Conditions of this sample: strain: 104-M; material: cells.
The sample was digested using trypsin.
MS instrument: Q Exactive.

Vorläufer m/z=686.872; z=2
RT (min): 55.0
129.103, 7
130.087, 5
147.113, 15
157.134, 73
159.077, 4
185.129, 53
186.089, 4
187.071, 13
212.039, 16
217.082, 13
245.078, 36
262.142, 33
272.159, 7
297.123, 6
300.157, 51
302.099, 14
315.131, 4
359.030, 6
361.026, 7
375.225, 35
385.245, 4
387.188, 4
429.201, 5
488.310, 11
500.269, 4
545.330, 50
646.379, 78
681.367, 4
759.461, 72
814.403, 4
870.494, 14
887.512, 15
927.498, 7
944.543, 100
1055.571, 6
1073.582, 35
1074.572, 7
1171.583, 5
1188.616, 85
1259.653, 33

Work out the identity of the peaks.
{"y1-H2O": 129.103, "y1-NH3": 130.087, "y1": 147.113, "a2": 157.134, "int TG": 159.077, "b2": 185.129, "int GQ": 186.089, "int AD": 187.071, "int DE-CO": 217.082, "int DE": 245.078, "y2": 262.142, "a3": 272.159, "b3": 300.157, "int DEG": 302.099, "int EGQ": 315.131, "y3": 375.225, "int LTGL": 385.245, "b4": 429.201, "y4": 488.310, "y5": 545.330, "y6": 646.379, "y7": 759.461, "y8-NH3": 870.494, "y9": 944.543, "y10-H2O": 1055.571, "y10": 1073.582, "y11-NH3": 1171.583, "y11": 1188.616, "y12": 1259.653}

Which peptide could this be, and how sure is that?
LADEGQLTGLLDK (99%)

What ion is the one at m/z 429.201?
The ion at m/z 429.201 is b4, corresponding to the first 4 residues (LADE), charge 1+.

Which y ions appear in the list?
y1, y2, y3, y4, y5, y6, y7, y9, y10, y11 and y12.